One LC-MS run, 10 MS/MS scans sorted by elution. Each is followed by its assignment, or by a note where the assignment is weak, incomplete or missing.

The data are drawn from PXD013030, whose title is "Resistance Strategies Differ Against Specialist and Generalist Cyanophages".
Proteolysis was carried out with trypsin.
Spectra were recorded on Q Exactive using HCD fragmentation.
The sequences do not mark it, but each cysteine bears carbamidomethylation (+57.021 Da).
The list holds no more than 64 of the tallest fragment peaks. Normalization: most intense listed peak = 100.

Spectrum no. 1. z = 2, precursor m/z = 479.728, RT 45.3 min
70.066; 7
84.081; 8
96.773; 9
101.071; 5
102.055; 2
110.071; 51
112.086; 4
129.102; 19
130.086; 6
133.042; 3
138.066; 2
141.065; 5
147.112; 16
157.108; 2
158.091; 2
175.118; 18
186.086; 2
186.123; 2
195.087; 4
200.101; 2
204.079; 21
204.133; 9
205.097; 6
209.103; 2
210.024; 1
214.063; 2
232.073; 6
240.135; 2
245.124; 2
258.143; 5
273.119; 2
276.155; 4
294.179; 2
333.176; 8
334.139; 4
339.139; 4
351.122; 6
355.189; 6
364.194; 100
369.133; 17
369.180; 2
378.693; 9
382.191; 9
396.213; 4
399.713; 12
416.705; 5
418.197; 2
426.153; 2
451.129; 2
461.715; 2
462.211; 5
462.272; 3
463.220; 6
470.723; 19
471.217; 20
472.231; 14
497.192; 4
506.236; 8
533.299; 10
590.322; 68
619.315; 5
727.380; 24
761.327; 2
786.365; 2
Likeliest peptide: CAHGATVSR
Confidence: confident, 99%
Also possible: none found
Modifications: only the fixed ones
Peaks accounted for: Imm-H = 110.071, Imm-R-NH3 = 112.086, a(1) = 133.042, y(1)-H2O = 157.108, y(1)-NH3 = 158.091, y(1) = 175.118, int. HG = 195.087, a(2) = 204.079, int. AH = 209.103, b(2)-H2O = 214.063, b(2) = 232.073, y(2)-NH3 = 245.124, b(3)-H2O = 351.122, y(7)-H2O^2 = 355.189, y(7)^2 = 364.194, b(3) = 369.133, y(8)^2 = 399.713, b(4) = 426.153, parent-H2O^2 = 470.723, parent-NH3^2 = 471.217, b(5) = 497.192, y(5) = 533.299, y(6) = 590.322, y(7) = 727.380

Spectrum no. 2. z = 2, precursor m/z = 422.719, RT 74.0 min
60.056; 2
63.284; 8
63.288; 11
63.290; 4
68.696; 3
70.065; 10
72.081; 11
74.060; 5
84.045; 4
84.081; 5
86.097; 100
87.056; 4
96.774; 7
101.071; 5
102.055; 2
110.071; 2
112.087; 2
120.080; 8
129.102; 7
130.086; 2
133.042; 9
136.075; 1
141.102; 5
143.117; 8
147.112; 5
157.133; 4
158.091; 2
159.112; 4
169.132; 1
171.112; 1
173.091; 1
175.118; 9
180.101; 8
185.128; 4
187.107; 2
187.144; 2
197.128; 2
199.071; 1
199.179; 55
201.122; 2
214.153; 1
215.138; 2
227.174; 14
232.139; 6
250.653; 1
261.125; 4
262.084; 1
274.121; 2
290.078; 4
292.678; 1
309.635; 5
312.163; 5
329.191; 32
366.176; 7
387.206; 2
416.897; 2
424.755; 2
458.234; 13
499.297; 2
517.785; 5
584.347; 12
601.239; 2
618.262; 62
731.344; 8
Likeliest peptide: LICEPGR
Confidence: leaning, 70%
Also possible: LLCEPGR [doubtful, 30%]
Peaks accounted for (first sequence): Imm-P = 70.065, Imm-E-H2O = 84.045, Imm-L/I = 86.097, Imm-E = 102.055, Imm-R-NH3 = 112.087, Imm-C(cam) = 133.042, y(1)-NH3 = 158.091, y(1) = 175.118, a(2) = 199.179, b(2) = 227.174, y(2) = 232.139, int. CE-CO = 262.084, int. IC = 274.121, int. CE = 290.078, y(5)^2 = 309.635, y(3)-NH3 = 312.163, y(3) = 329.191, y(6)^2 = 366.176, b(3) = 387.206, y(4) = 458.234, y(5)-NH3 = 601.239, y(5) = 618.262, y(6) = 731.344

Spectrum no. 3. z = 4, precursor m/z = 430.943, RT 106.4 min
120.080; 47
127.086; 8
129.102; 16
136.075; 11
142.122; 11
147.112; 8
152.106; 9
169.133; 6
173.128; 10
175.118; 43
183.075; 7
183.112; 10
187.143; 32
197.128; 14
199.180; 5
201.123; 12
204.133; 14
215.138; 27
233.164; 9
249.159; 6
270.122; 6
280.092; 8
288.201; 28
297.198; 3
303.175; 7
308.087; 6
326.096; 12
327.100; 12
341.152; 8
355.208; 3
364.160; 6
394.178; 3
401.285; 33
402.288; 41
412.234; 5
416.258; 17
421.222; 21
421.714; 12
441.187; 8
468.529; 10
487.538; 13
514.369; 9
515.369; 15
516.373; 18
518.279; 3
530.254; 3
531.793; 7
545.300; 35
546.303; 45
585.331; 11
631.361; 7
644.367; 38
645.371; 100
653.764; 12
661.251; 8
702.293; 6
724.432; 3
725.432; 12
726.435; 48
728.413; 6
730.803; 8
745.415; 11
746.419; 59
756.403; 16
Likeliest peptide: IFGPSKDWECHCGK
Confidence: fairly confident, 90%
Also possible: none found
Modifications: only the fixed ones
Peaks accounted for: Imm-F = 120.080, y(1)-H2O = 129.102, y(1) = 147.112, y(2) = 204.133, a(2) = 233.164, y(3) = 364.160, y(11)^3 = 468.529, y(12)^3 = 487.538, y(10)^2 = 653.764, y(5) = 661.251, y(11)^2 = 702.293, y(12)^2 = 730.803

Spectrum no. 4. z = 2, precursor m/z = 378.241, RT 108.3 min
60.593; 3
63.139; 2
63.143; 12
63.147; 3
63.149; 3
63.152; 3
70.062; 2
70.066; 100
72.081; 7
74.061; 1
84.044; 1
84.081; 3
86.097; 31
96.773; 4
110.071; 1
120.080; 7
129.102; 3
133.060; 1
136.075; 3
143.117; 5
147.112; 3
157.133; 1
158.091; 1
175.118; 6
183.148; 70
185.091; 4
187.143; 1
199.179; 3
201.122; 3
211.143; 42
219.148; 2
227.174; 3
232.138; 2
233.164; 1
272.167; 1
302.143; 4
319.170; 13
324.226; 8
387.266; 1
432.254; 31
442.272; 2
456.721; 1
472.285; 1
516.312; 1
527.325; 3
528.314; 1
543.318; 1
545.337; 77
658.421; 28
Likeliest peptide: PLLLSGR
Confidence: tentative, 45%
Also possible: PIILSGR [tentative, 45%]
Peaks accounted for (first sequence): Imm-P = 70.066, Imm-L/I = 86.097, y(1)-NH3 = 158.091, y(1) = 175.118, a(2) = 183.148, int. LL-CO = 199.179, int. LS = 201.122, b(2) = 211.143, int. LL = 227.174, y(2) = 232.138, y(3)-NH3 = 302.143, y(3) = 319.170, b(3) = 324.226, y(4) = 432.254, y(5)-H2O = 527.325, y(5)-NH3 = 528.314, y(5) = 545.337, y(6) = 658.421

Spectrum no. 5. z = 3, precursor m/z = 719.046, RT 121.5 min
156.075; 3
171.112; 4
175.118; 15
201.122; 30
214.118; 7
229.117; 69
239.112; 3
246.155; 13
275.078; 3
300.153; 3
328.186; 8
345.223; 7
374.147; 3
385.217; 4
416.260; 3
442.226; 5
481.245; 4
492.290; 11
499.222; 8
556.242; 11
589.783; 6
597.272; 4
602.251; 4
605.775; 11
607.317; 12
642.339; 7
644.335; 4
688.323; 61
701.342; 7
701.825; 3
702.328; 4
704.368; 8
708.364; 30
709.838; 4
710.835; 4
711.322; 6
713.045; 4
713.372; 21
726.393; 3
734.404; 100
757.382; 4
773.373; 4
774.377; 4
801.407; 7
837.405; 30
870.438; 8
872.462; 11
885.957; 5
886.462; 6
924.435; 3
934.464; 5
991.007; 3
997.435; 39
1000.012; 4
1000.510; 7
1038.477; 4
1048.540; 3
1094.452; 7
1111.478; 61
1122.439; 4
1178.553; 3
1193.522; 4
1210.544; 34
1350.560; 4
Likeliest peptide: no confident match

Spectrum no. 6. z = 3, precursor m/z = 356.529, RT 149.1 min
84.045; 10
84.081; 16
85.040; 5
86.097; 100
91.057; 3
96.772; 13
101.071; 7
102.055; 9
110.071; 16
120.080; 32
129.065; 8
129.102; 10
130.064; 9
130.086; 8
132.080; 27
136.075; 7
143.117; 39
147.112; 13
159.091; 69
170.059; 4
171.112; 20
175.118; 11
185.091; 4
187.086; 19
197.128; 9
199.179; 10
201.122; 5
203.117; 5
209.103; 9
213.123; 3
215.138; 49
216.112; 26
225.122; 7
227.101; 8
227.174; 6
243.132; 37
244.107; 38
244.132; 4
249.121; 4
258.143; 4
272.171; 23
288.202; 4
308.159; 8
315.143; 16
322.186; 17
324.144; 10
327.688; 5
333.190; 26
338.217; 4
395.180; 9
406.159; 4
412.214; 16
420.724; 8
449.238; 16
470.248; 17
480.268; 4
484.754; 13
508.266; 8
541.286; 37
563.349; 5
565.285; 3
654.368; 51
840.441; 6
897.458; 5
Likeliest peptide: VAGWLAHWK
Confidence: confident, 99%
Also possible: none found
Modifications: none
Peaks accounted for: Imm-K-NH3 = 84.081, Imm-L/I = 86.097, int. AG-CO = 101.071, Imm-H = 110.071, int. AG = 129.065, y(1)-H2O = 129.102, y(1)-NH3 = 130.086, a(2) = 143.117, y(1) = 147.112, Imm-W = 159.091, b(2) = 171.112, int. AH = 209.103, int. GW-CO = 216.112, int. GW = 244.107, int. AGW = 315.143, int. LAH = 322.186, int. HW = 324.144, y(5)^2 = 327.688, y(2) = 333.190, int. AHW = 395.180, y(6)-NH3^2 = 412.214, y(6)^2 = 420.724, y(7)^2 = 449.238, y(3) = 470.248, y(8)^2 = 484.754, int. WLAH = 508.266, y(4) = 541.286, y(5) = 654.368, y(6) = 840.441

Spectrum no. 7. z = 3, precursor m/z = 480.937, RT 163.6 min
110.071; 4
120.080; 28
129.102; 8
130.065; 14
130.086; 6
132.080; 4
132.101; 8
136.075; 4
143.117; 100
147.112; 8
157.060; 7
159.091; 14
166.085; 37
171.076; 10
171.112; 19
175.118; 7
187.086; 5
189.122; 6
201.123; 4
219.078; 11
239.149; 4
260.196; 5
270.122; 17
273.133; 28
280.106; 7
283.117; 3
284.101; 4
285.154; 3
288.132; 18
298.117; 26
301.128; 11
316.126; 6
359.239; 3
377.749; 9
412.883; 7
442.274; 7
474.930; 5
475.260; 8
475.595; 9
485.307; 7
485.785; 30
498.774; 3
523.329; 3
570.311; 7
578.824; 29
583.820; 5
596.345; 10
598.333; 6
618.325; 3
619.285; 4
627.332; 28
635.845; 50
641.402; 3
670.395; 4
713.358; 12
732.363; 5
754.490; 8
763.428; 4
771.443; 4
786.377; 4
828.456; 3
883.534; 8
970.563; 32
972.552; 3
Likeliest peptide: GLNWSELRPQLK
Confidence: confident, 99%
Also possible: none found
Modifications: none
Peaks accounted for: y(1)-H2O = 129.102, y(1)-NH3 = 130.086, a(2) = 143.117, y(1) = 147.112, Imm-W = 159.091, b(2) = 171.112, y(2) = 260.196, int. NW-CO = 273.133, b(3) = 285.154, int. NW = 301.128, y(6)^2 = 377.749, y(7)^2 = 442.274, parent-H2O^3 = 474.930, parent-NH3^3 = 475.260, parent-NH3^3 M+1 = 475.595, y(4) = 485.307, y(8)^2 = 485.785, y(9)-NH3^2 = 570.311, y(9)^2 = 578.824, y(10)-NH3^2 = 627.332, y(10)^2 = 635.845, y(5) = 641.402, y(6) = 754.490, y(7) = 883.534, y(8) = 970.563

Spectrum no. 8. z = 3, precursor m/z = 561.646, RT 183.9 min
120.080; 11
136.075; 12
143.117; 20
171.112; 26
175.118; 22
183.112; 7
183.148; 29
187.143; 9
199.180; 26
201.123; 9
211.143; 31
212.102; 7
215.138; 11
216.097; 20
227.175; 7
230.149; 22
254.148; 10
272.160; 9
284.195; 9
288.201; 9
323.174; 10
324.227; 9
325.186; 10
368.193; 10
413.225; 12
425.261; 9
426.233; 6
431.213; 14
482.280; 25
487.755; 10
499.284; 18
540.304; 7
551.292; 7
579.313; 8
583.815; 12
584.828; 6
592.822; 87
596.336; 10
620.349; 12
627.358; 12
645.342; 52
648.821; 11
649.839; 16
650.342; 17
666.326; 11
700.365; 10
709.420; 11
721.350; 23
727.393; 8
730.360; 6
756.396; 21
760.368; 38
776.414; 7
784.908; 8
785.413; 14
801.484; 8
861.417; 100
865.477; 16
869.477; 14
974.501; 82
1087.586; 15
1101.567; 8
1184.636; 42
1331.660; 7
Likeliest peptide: unknown

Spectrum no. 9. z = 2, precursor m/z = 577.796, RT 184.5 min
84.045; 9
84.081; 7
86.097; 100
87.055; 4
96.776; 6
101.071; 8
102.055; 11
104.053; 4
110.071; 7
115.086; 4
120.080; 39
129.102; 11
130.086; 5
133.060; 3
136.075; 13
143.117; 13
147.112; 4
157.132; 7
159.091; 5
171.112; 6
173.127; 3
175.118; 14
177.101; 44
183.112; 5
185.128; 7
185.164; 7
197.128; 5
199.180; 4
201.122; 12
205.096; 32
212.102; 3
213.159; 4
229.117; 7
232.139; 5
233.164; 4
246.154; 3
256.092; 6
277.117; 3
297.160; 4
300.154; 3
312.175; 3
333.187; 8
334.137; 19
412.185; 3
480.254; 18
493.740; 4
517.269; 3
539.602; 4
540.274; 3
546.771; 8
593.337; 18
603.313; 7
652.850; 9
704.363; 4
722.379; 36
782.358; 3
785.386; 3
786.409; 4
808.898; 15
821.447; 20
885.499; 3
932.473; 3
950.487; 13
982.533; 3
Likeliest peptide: GFEVELFTGR
Confidence: confident, 99%
Also possible: none found
Modifications: none
Peaks accounted for: Imm-E-H2O = 84.045, Imm-L/I = 86.097, Imm-E = 102.055, Imm-F = 120.080, y(1) = 175.118, a(2) = 177.101, int. EV-CO = 201.122, b(2) = 205.096, int. EV = 229.117, y(2) = 232.139, int. FE = 277.117, y(3) = 333.187, b(3) = 334.137, y(4) = 480.254, y(9)-H2O^2 = 540.274, y(5) = 593.337, y(6)-H2O = 704.363, y(6) = 722.379, y(7) = 821.447, y(8)-H2O = 932.473, y(8) = 950.487

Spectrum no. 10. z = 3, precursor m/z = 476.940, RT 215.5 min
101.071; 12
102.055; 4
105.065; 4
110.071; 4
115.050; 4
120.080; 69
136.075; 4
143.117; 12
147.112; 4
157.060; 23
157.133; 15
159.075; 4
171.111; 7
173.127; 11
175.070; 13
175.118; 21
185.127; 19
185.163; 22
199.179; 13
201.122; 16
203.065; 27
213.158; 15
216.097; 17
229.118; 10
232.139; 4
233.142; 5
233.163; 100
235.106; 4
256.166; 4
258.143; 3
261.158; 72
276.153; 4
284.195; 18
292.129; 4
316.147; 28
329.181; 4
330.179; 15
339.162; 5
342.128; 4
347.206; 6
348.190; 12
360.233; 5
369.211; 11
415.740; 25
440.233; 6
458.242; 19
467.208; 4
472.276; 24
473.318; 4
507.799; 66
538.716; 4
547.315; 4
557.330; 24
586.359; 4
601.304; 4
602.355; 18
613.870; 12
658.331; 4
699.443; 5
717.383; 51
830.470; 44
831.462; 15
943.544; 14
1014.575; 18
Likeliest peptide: SDLVALIDELGKR
Confidence: confident, 99%
Also possible: none found
Modifications: none
Peaks accounted for: Imm-E = 102.055, a(2) = 175.070, y(1) = 175.118, b(2) = 203.065, int. LVA = 284.195, b(3) = 316.147, y(3) = 360.233, y(7)^2 = 415.740, y(8)^2 = 472.276, y(4) = 473.318, y(9)^2 = 507.799, y(10)^2 = 557.330, y(5) = 602.355, y(11)^2 = 613.870, y(6) = 717.383, y(7) = 830.470, y(8) = 943.544, y(9) = 1014.575